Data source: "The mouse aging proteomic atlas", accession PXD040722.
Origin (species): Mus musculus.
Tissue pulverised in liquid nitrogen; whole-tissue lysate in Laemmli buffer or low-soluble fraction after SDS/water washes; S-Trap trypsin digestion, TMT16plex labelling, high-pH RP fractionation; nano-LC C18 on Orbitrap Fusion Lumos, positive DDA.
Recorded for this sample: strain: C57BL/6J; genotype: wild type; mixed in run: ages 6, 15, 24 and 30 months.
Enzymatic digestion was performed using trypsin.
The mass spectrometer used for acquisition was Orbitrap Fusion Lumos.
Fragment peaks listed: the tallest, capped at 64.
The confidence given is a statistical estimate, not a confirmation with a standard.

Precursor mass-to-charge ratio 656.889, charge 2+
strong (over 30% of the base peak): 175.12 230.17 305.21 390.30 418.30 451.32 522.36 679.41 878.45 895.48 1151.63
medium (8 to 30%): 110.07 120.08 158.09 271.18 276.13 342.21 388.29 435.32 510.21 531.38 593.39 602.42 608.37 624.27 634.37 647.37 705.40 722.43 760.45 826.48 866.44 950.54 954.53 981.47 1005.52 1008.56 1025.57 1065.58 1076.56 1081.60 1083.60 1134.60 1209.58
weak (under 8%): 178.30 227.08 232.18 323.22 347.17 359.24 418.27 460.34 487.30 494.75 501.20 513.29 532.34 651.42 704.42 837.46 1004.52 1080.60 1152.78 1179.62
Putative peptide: [TMTpro]-LW[Trp->Kynurenin]AFQALR
Conf.: 90%
Close rivals: nothing close
Modifications: a TMTpro tag on the N-terminus and oxidation to kynurenine on W2
Chemical formula: C56[13C]7H98N14[15N]2O14
Share of listed intensity explained: 48%
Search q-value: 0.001
Source protein: GDH/6PGL endoplasmic bifunctional protein (H6pd, Q8CFX1)
Residues: 291-298
Measured neutral mass: 1311.763 Da
Order not fixed by the main ion series: none
Identified fragments: 120.08 imm. F; 158.09 y1-NH3; 175.12 y1; 271.18 y2-NH3; 276.13 int(FQ); 305.21 cleaved tag; 342.21 y3-NH3; 347.17 int(AFQ); 359.24 y3; 390.30 a1; 418.30 b1; 487.30 y4; 608.37 b2; 634.37 y5; 651.42 a3; 679.41 b3; 705.40 y6; 826.48 b4; 878.45 y7-NH3; 895.48 y7; 954.53 b5; 1025.57 b6